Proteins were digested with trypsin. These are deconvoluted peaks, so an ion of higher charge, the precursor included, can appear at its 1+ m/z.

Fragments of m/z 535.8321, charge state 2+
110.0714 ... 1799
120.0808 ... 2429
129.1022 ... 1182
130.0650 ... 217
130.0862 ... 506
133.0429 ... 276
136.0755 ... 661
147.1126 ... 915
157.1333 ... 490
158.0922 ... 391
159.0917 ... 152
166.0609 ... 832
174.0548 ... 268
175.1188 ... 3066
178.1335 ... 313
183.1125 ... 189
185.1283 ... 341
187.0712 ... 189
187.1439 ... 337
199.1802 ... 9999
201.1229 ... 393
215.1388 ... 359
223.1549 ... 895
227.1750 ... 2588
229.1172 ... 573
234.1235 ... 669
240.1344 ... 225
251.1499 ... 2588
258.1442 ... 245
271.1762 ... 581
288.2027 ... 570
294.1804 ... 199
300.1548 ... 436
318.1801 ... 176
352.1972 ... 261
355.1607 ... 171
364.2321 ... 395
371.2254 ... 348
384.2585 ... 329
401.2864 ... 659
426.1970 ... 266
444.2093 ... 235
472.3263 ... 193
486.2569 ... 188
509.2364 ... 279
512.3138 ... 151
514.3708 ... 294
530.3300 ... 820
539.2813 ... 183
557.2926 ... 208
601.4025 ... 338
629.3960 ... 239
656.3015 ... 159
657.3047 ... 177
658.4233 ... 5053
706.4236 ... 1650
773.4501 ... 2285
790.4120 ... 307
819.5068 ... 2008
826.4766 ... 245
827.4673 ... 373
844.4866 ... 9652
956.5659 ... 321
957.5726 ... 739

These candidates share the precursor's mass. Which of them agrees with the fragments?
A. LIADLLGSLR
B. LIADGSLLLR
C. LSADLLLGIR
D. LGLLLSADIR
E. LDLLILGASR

Option B. Matches (b and y ions) = 7 for A, 11 for B, 4 for C, 3 for D and 3 for E.

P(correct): 99%
Fragment matches:
157.1333 → int(IA-CO)
158.0922 → y(1)-NH3
175.1188 → y(1)
183.1125 → int(SL-H2O)
185.1283 → int(IA)
187.0712 → int(AD)
199.1802 → a(2)
201.1229 → int(SL)
227.1750 → b(2)
240.1344 → int(GSL-H2O)
258.1442 → int(GSL)
271.1762 → y(2)-NH3
288.2027 → y(2)
300.1548 → int(IAD)
371.2254 → int(GSLL)
384.2585 → y(3)-NH3
401.2864 → y(3)
514.3708 → y(4)
539.2813 → b(6)-H2O
557.2926 → b(6)
601.4025 → y(5)
658.4233 → y(6)
773.4501 → y(7)
826.4766 → y(8)-H2O
827.4673 → y(8)-NH3
844.4866 → y(8)
957.5726 → y(9)